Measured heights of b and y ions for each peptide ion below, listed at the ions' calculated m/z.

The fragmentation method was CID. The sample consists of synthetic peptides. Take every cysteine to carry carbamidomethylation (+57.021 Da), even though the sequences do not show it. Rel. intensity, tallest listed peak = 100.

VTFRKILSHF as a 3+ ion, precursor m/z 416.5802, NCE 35
mz = 166.086; intensity = 29; id = y1
mz = 201.123; intensity = 15; id = b2
mz = 252.134; intensity = 3; id = y4++
mz = 252.650; intensity = 3; id = b4++
mz = 303.145; intensity = 8; id = y2
mz = 308.676; intensity = 8; id = y5++
mz = 316.698; intensity = 5; id = b5++
mz = 348.192; intensity = 2; id = b3
mz = 372.724; intensity = 58; id = y6++
mz = 373.240; intensity = 35; id = b6++
mz = 390.177; intensity = 14; id = y3
mz = 429.782; intensity = 1; id = b7++
mz = 450.774; intensity = 5; id = y7++
mz = 473.298; intensity = 2; id = b8++
mz = 503.261; intensity = 22; id = y4
mz = 504.293; intensity = 7; id = b4
mz = 524.309; intensity = 83; id = y8++
mz = 541.827; intensity = 100; id = b9++
mz = 574.832; intensity = 75; id = y9++
mz = 616.345; intensity = 10; id = y5
mz = 632.388; intensity = 11; id = b5
mz = 744.440; intensity = 3; id = y6

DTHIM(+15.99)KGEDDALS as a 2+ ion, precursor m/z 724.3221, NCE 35
mz = 354.141; intensity = 5; id = b3
mz = 405.198; intensity = 1; id = y4
mz = 467.225; intensity = 6; id = b4
mz = 522.227; intensity = 6; id = b9++
mz = 547.755; intensity = 2; id = y10++
mz = 579.740; intensity = 7; id = b10++
mz = 614.260; intensity = 18; id = b5
mz = 615.259; intensity = 49; id = b11++
mz = 616.285; intensity = 18; id = y11++
mz = 649.268; intensity = 8; id = y6
mz = 666.809; intensity = 19; id = y12++
mz = 671.801; intensity = 100; id = b12++
mz = 706.289; intensity = 13; id = y7
mz = 742.355; intensity = 4; id = b6
mz = 834.384; intensity = 3; id = y8
mz = 928.419; intensity = 8; id = b8
mz = 981.419; intensity = 8; id = y9
mz = 1043.446; intensity = 8; id = b9
mz = 1094.503; intensity = 5; id = y10
mz = 1158.473; intensity = 4; id = b10
mz = 1229.510; intensity = 5; id = b11

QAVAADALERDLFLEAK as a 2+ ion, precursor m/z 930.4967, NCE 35
mz = 347.193; intensity = 10; id = y3
mz = 460.277; intensity = 40; id = y4
mz = 556.273; intensity = 30; id = b6
mz = 570.786; intensity = 20; id = b11++
mz = 607.345; intensity = 30; id = y5
mz = 627.310; intensity = 30; id = b7
mz = 652.864; intensity = 90; id = y11++
mz = 700.862; intensity = 40; id = b13++
mz = 720.429; intensity = 90; id = y6
mz = 740.394; intensity = 10; id = b8
mz = 745.896; intensity = 10; id = y13++
mz = 757.404; intensity = 20; id = b14++
mz = 781.415; intensity = 40; id = y14++
mz = 821.925; intensity = 30; id = b15++
mz = 830.949; intensity = 60; id = y15++
mz = 835.456; intensity = 30; id = y7
mz = 857.444; intensity = 70; id = b16++
mz = 866.467; intensity = 70; id = y16++
mz = 869.436; intensity = 30; id = b9
mz = 991.557; intensity = 40; id = y8
mz = 1025.537; intensity = 20; id = b10
mz = 1120.600; intensity = 20; id = y9
mz = 1140.564; intensity = 80; id = b11
mz = 1233.684; intensity = 10; id = y10
mz = 1253.648; intensity = 50; id = b12
mz = 1304.721; intensity = 100; id = y11
mz = 1400.717; intensity = 60; id = b13
mz = 1419.748; intensity = 20; id = y12
mz = 1490.785; intensity = 10; id = y13
mz = 1513.801; intensity = 50; id = b14
mz = 1561.822; intensity = 20; id = y14
mz = 1642.844; intensity = 70; id = b15
mz = 1660.891; intensity = 10; id = y15
mz = 1713.881; intensity = 20; id = b16

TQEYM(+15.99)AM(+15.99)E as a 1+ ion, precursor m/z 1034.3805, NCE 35
mz = 359.156; intensity = 4; id = b3
mz = 366.133; intensity = 11; id = y3
mz = 513.168; intensity = 46; id = y4
mz = 522.219; intensity = 1; id = b4
mz = 669.255; intensity = 53; id = b5
mz = 676.232; intensity = 87; id = y5
mz = 740.292; intensity = 47; id = b6
mz = 805.274; intensity = 52; id = y6
mz = 887.327; intensity = 100; id = b7
mz = 933.333; intensity = 2; id = y7

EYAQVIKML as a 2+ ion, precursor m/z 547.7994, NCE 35
mz = 263.142; intensity = 22; id = y2
mz = 293.113; intensity = 6; id = b2
mz = 302.199; intensity = 2; id = y5++
mz = 364.150; intensity = 4; id = b3
mz = 366.228; intensity = 2; id = y6++
mz = 391.237; intensity = 60; id = y3
mz = 401.746; intensity = 4; id = y7++
mz = 416.732; intensity = 15; id = b7++
mz = 482.252; intensity = 100; id = b8++
mz = 483.278; intensity = 6; id = y8++
mz = 492.209; intensity = 4; id = b4
mz = 504.321; intensity = 64; id = y4
mz = 591.277; intensity = 10; id = b5
mz = 603.390; intensity = 17; id = y5
mz = 704.361; intensity = 29; id = b6
mz = 731.448; intensity = 12; id = y6
mz = 802.486; intensity = 10; id = y7
mz = 832.456; intensity = 22; id = b7
mz = 963.497; intensity = 27; id = b8
mz = 965.549; intensity = 3; id = y8

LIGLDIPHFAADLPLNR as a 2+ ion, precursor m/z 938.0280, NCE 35
mz = 499.299; intensity = 14; id = y4
mz = 512.308; intensity = 14; id = b5
mz = 577.309; intensity = 7; id = y10++
mz = 612.383; intensity = 47; id = y5
mz = 625.392; intensity = 12; id = b6
mz = 682.378; intensity = 8; id = y12++
mz = 727.410; intensity = 6; id = y6
mz = 739.891; intensity = 3; id = y13++
mz = 796.433; intensity = 2; id = y14++
mz = 798.447; intensity = 8; id = y7
mz = 824.944; intensity = 16; id = y15++
mz = 859.504; intensity = 4; id = b8
mz = 869.484; intensity = 17; id = y8
mz = 881.486; intensity = 2; id = y16++
mz = 1006.572; intensity = 9; id = b9
mz = 1016.552; intensity = 12; id = y9
mz = 1077.609; intensity = 6; id = b10
mz = 1148.646; intensity = 4; id = b11
mz = 1153.611; intensity = 5; id = y10
mz = 1250.664; intensity = 100; id = y11
mz = 1263.673; intensity = 25; id = b12
mz = 1363.748; intensity = 6; id = y12
mz = 1376.757; intensity = 11; id = b13
mz = 1478.775; intensity = 4; id = y13

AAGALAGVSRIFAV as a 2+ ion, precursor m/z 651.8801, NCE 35
mz = 189.123; intensity = 2; id = y2
mz = 271.140; intensity = 2; id = b4
mz = 336.192; intensity = 14; id = y3
mz = 384.224; intensity = 5; id = b5
mz = 427.746; intensity = 13; id = b10++
mz = 449.276; intensity = 8; id = y4
mz = 455.261; intensity = 9; id = b6
mz = 484.288; intensity = 17; id = b11++
mz = 512.283; intensity = 3; id = b7
mz = 557.822; intensity = 74; id = b12++
mz = 580.843; intensity = 2; id = y12++
mz = 593.341; intensity = 100; id = b13++
mz = 605.377; intensity = 9; id = y5
mz = 611.351; intensity = 10; id = b8
mz = 692.409; intensity = 17; id = y6
mz = 698.383; intensity = 6; id = b9
mz = 791.477; intensity = 5; id = y7
mz = 848.499; intensity = 23; id = y8
mz = 854.484; intensity = 23; id = b10
mz = 919.536; intensity = 13; id = y9
mz = 967.568; intensity = 63; id = b11
mz = 1032.620; intensity = 3; id = y10
mz = 1114.637; intensity = 22; id = b12
mz = 1185.674; intensity = 1; id = b13

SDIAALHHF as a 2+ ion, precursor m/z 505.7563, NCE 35
mz = 166.086; intensity = 2; id = y1
mz = 203.066; intensity = 6; id = b2
mz = 303.145; intensity = 19; id = y2
mz = 312.666; intensity = 4; id = y5++
mz = 316.150; intensity = 27; id = b3
mz = 348.185; intensity = 8; id = y6++
mz = 387.187; intensity = 16; id = b4
mz = 404.727; intensity = 100; id = y7++
mz = 423.217; intensity = 12; id = b8++
mz = 440.204; intensity = 36; id = y3
mz = 458.225; intensity = 16; id = b5
mz = 462.240; intensity = 8; id = y8++
mz = 553.288; intensity = 37; id = y4
mz = 571.309; intensity = 6; id = b6
mz = 624.325; intensity = 68; id = y5
mz = 695.362; intensity = 83; id = y6
mz = 708.367; intensity = 7; id = b7
mz = 808.446; intensity = 11; id = y7
mz = 845.426; intensity = 7; id = b8

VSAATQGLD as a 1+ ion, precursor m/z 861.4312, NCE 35
mz = 329.182; intensity = 1; id = b4
mz = 430.230; intensity = 3; id = b5
mz = 432.209; intensity = 14; id = y4
mz = 533.257; intensity = 22; id = y5
mz = 558.288; intensity = 27; id = b6
mz = 604.294; intensity = 11; id = y6
mz = 615.310; intensity = 11; id = b7
mz = 675.331; intensity = 20; id = y7
mz = 728.394; intensity = 100; id = b8
mz = 762.363; intensity = 3; id = y8